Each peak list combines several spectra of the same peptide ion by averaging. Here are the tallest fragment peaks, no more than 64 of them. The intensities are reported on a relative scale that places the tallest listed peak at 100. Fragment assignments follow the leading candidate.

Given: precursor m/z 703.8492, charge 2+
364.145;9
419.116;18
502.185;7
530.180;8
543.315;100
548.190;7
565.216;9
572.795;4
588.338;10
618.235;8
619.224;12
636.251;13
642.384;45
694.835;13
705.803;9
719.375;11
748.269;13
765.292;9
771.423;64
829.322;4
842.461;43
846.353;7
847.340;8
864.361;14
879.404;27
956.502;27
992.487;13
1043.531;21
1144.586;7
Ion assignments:
  543.315 y5
  642.384 y6
  771.423 y7
  842.461 y8
  956.502 y9
  1043.531 y10
  1144.586 y11
  572.795 y11++
  364.145 b3
  565.216 b5
  636.251 b6
  765.292 b7
  864.361 b8
  548.190 b5-NH3
  619.224 b6-NH3
  748.269 b7-NH3
  846.353 b8-H2O
  847.340 b8-NH3
  694.835 prec-H2O++
Ranked matches:
  FDTSNAEVPSALR, almost certain
Modifications: none; Molecular formula: C60H95N17O22; Theoretical neutral mass: 1405.6838 Da; Matched intensity: 79%; Cleavages seen: 7 of 12; Residues the ladder does not order: F1-D2, P9-R13

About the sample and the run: The biological material was derived from Zea mays. Method used for fragmentation: CID.